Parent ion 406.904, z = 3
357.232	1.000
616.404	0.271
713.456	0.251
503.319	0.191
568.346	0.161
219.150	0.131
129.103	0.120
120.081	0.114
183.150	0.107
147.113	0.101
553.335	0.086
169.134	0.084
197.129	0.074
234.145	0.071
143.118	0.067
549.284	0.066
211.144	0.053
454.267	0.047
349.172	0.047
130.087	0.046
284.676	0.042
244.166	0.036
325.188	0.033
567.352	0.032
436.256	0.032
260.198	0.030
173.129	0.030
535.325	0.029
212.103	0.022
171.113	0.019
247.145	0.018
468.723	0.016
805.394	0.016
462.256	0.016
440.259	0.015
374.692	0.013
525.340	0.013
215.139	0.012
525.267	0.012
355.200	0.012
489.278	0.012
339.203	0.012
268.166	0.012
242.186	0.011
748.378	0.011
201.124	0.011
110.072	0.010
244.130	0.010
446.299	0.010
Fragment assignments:
| m/z | ion |
|---|---|
| 129.103 | y1-H2O |
| 130.087 | y1-NH3 |
| 147.113 | y1 |
| 234.145 | y2 |
| 349.172 | y3 |
| 462.256 | y4 |
| 549.284 | y5 |
| 553.335 | b5-H2O |
Proposed peptide: ESIKLVSIDSK (0.90)
Mods: none; Molecular formula: C53H95N13O19; Calculated mass: 1217.6867 Da; Matched intensity: 15%; Backbone bonds with an ion: 5 of 10; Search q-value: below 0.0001; Stretches of unproven order: E1-V6
Probable co-eluting peptide: VPLGSVIK (2+), giving b2 197.129, y2 260.198, y4 446.299, b5 454.267, y5 503.319, y6 616.404, y7 713.456

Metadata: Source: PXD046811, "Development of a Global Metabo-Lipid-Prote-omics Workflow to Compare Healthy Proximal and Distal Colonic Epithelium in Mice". Organism of origin: Mus musculus. Conditions of this sample: genotype: wild type; health: healthy. The digesting enzyme was trypsin. Mass spectrometer: Q Exactive HF-X. Fragmentation method: HCD.